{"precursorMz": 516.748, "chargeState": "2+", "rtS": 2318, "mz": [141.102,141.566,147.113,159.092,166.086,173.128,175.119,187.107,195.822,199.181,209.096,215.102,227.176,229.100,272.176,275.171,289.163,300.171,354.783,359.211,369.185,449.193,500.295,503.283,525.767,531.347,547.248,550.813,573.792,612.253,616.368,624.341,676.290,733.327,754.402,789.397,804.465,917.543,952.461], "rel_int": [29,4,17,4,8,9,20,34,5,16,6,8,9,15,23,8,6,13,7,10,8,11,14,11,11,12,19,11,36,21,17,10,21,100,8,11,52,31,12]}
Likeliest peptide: LWWEENR (prob. 0.85)
Calculated mass: 1031.4825 Da | Matched intensity: 28% | Cleavages seen: 4 of 6 | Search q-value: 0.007
Explained peaks: 159.092 = immonium W, 175.119 = y1, 272.176 = a2, 289.163 = y2, 300.171 = b2, 547.248 = y4, 733.327 = y5

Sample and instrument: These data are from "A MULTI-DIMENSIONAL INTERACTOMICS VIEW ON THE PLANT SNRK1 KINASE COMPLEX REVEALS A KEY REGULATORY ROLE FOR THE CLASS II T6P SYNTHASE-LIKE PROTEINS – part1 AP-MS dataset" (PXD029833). Sample source (organism): Arabidopsis thaliana. Protease for the digest: trypsin.